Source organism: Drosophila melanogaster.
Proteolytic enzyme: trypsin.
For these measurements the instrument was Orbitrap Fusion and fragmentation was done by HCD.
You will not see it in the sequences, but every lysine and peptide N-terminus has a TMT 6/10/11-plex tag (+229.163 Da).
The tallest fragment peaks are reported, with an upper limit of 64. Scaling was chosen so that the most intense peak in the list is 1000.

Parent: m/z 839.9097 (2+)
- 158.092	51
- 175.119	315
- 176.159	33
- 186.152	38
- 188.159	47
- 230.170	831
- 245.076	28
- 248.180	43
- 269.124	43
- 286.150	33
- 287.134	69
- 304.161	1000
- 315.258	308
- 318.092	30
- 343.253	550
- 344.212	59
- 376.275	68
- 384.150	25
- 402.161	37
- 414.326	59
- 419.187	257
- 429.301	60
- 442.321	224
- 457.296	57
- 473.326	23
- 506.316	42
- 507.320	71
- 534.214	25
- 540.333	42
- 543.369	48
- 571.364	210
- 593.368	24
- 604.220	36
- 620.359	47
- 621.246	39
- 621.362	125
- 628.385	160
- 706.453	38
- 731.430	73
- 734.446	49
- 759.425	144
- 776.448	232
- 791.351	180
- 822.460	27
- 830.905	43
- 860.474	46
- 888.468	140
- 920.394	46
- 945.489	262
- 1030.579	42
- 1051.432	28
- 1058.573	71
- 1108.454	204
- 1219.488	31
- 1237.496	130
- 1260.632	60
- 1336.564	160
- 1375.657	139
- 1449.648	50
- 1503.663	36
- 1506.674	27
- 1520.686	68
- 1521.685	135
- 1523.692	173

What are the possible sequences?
{"LVEGMEGISDDER": "99%"}

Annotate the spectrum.
175.119 is y1, 304.161 is y2, 419.187 is y3, 534.214 is y4, 621.246 is y5, 791.351 is y7, 920.394 is y8, 1051.432 is y9, 1108.454 is y10, 1237.496 is y11, 1336.564 is y12, 343.253 is b1, 442.321 is b2, 571.364 is b3, 628.385 is b4, 759.425 is b5, 888.468 is b6, 945.489 is b7, 1058.573 is b8, 1260.632 is b10, 1375.657 is b11, 158.092 is y1-NH3, 286.150 is y2-H2O, 287.134 is y2-NH3, 402.161 is y3-NH3, 604.220 is y5-NH3, 1219.488 is y11-H2O, 315.258 is a1, 414.326 is a2, 543.369 is a3, 731.430 is a5, 860.474 is a6, 1030.579 is a8, 830.905 is prec-H2O 2+, 245.076 is int. DE, 318.092 is int. SDD, 230.170 is whole tag